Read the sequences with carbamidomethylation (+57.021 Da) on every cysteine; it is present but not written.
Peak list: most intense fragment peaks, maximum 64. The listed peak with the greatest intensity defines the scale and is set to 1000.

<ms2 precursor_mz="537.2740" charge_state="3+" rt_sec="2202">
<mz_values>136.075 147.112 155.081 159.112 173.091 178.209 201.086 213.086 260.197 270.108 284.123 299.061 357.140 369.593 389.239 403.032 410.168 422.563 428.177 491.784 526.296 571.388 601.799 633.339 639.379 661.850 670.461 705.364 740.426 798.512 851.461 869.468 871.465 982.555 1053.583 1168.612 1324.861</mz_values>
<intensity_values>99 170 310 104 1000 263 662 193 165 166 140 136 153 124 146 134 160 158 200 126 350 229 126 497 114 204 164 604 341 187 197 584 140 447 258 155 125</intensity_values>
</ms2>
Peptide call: AESGPDALETLHELK - very strong, 99%
Modifications: none; Elemental formula: C69H112N18O26; Error: +0.4 ppm; Matched intensity: 75%; Backbone bonds with an ion: 13 of 14; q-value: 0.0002; Order taken from the database: A1-E2
Fragment matches: {"a2": 173.091, "b2": 201.086, "y13^2": 705.364, "y7": 869.468, "y11^2": 633.339, "y8": 982.555, "y4": 526.296, "y6": 740.426, "int GP": 155.081, "y9": 1053.583, "y12^2": 661.850, "y7-18": 851.461, "int PD": 213.086, "y1": 147.112, "b3-18": 270.108, "y2": 260.197, "y10": 1168.612, "int SGPD": 357.140, "y3": 389.239, "int PDA": 284.123, "y8^2": 491.784, "y5": 639.379}

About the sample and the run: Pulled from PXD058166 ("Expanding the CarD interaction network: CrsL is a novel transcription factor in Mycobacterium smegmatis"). Derived from Mycolicibacterium smegmatis. Sample conditions: material: cells; genotype: wild type (untagged); time: stationary phase (24 h); medium: Middlebrook 7H9 with 0.2% glycerol and 0.05% Tween 80; extract: anti-FLAG immunoprecipitation eluate. Enzyme: trypsin. Instrument: Orbitrap Fusion Lumos (fragmentation by HCD).